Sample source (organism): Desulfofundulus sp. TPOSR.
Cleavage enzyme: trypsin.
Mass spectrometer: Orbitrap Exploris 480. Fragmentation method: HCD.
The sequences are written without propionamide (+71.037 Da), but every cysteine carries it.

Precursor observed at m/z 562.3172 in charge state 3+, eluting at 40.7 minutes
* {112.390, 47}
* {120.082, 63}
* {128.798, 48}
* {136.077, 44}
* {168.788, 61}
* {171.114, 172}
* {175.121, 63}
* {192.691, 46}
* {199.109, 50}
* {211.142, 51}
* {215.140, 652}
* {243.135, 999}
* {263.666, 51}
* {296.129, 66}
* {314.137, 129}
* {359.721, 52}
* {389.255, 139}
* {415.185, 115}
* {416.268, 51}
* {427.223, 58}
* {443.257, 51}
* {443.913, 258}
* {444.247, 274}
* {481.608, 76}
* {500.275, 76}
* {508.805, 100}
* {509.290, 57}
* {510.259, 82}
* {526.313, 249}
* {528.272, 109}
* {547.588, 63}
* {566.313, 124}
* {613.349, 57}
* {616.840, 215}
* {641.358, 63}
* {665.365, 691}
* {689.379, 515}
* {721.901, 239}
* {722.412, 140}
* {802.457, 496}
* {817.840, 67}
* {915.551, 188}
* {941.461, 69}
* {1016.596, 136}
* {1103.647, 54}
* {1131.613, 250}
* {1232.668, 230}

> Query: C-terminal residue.
Arginine [R].

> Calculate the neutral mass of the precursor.
The value is 1683.930 Da, the product of (m/z − 1.00728) and 3.

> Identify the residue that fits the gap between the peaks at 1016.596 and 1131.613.
A difference of 115.017 is observed; it matches aspartate (D), residue mass 115.027.

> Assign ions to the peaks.
175.121 y1 +R | 389.255 y3 +LT | 526.313 y4 +H | 689.379 y5 +Y | 802.457 y6 +L | 915.551 y7 +L | 1016.596 y8 +T | 508.805 y8++ | 1131.613 y9 +D | 566.313 y9++ | 1232.668 y10 +T | 616.840 y10++ | 665.365 y11++ +P | 443.913 y11+++ | 721.901 y12++ +L | 481.608 y12+++ | 243.135 b2 +LE | 509.290 y4-NH3 | 215.140 a2 | 171.114 int(PT-CO) | 199.109 int(PT) | 314.137 int(PTD) | 415.185 int(PTDT) | 427.223 int(LPTD) | 528.272 int(PTDTL) | 641.358 int(PTDTLL) | 136.077 imm Y | 444.247 y11+++ isotope

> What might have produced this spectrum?
- LELPTDTLLYHLTR - 99%